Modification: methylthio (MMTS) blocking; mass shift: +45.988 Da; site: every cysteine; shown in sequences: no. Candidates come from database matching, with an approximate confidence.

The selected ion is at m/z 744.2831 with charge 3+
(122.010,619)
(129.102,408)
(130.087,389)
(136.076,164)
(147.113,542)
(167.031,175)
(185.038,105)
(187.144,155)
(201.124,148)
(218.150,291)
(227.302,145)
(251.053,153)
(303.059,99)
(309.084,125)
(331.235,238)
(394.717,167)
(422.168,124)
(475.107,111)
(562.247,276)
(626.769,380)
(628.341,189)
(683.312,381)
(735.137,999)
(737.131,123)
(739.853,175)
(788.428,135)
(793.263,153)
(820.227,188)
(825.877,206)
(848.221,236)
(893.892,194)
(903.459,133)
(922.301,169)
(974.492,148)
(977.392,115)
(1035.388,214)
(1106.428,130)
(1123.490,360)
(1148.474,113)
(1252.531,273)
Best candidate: ECCH[+15.9949]GDLLECADDRADLAK (leaning)
Measured neutral mass: 2229.827 Da
Peak annotations: 129.102 = y1-18, 130.087 = y1-17, 147.113 = y1, 201.124 = y2-17, 218.150 = y2, 251.053 = a2, 303.059 = int CH[+15.9949], 331.235 = y3, 394.717 = y7(2+), 475.107 = int CH[+15.9949]GD, 562.247 = y10(2+), 626.769 = y11(2+), 683.312 = y12(2+), 735.137 = b6-18, 739.853 = y13(2+), 788.428 = y7, 825.877 = y15(2+), 848.221 = b7-18, 893.892 = y16-17(2+), 903.459 = y8, 974.492 = y9, 1123.490 = y10, 1252.531 = y11

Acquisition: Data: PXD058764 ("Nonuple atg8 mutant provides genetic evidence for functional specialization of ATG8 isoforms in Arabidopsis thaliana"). This one is from Arabidopsis thaliana. Cleavage enzyme: trypsin. Tandem mass spectra were obtained on Orbitrap Exploris 480 by means of HCD fragmentation.